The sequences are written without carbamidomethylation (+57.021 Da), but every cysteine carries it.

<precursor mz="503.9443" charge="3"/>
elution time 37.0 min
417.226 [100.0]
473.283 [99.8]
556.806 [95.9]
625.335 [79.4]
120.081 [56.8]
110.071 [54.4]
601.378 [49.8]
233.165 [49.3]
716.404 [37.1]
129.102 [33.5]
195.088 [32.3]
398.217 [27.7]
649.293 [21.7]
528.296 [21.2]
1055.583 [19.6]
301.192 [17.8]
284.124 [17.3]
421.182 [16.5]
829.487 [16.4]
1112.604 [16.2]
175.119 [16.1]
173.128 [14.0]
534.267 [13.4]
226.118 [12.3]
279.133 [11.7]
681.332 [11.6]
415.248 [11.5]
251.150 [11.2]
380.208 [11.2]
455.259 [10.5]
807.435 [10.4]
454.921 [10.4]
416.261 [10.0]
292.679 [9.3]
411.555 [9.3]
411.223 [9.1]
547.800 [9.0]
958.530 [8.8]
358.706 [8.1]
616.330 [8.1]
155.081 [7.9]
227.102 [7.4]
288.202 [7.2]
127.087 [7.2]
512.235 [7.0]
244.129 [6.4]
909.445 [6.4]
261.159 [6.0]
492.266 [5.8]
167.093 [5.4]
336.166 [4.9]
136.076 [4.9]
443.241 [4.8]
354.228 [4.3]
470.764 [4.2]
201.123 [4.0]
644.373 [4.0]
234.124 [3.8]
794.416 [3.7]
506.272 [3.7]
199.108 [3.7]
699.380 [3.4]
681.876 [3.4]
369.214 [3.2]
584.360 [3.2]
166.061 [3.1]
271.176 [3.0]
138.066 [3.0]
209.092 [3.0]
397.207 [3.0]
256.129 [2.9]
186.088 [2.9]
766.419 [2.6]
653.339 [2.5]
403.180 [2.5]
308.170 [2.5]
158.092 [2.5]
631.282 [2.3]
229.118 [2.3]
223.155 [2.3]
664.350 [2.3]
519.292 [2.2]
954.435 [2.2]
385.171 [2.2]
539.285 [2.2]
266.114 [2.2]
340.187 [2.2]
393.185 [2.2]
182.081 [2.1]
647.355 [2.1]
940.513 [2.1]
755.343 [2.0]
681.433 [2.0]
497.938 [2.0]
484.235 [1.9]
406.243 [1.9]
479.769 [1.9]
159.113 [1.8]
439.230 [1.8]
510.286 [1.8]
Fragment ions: y1 +R at 175.119; y2 +L at 288.202; y3 +Q at 416.261; y4 +G at 473.283; y5 +K at 601.378; y5 2+ at 301.192; y6 +D at 716.404; y6 2+ at 358.706; y7 +L at 829.487; y7 2+ at 415.248; y8 +E at 958.530; y8 2+ at 479.769; y9 +P at 1055.583; y9 2+ at 528.296; y10 +G at 1112.604; y10 2+ at 556.806; y11 2+ +H at 625.335; y11 3+ at 417.226; y12 2+ +L at 681.876; y12 3+ at 454.921; b2 +FL at 261.159; b3 +H at 398.217; b6 +GPE at 681.332; b7 +L at 794.416; b8 +D at 909.445; y1-NH3 at 158.092; y2-NH3 at 271.176; y5-NH3 2+ at 292.679; y6-NH3 at 699.380; y7-H2O 2+ at 406.243; y8-H2O at 940.513; y8-H2O 2+ at 470.764; y9-H2O 2+ at 519.292; y10-H2O 2+ at 547.800; y11-H2O 2+ at 616.330; b3-H2O at 380.208; a2 at 233.165; a6 at 653.339; a7 at 766.419; precursor-H2O 3+ at 497.938; internal GP-CO at 127.087; internal GP at 155.081; internal HG-CO at 167.093; internal GQ at 186.088; internal HG at 195.088; internal PE-CO at 199.108; internal LD-CO at 201.123; internal PE-H2O at 209.092; internal LH-CO at 223.155; internal PE at 227.102; internal LD at 229.118; internal DK at 244.129; internal LH at 251.150; internal GPE-H2O at 266.114; internal GPE at 284.124; internal LHG at 308.170; internal PEL at 340.187; internal GPEL at 397.207; internal HGPE at 421.182; immonium H at 110.071; immonium F at 120.081; y12 3+ 13C at 455.259
Match: FLHGPELDKGQLR
Chance of being right: 0.99
Modifications: none; Error: +0.7 ppm; Explained intensity: 82%; Backbone bonds with an ion: 12 of 12; From protein: CD70 antigen (CD70, P32970); Protein positions: 85-97; Organism: Homo sapiens; Order taken from the database: none

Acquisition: Taxonomy: Homo sapiens. Fragmentation was carried out by HCD.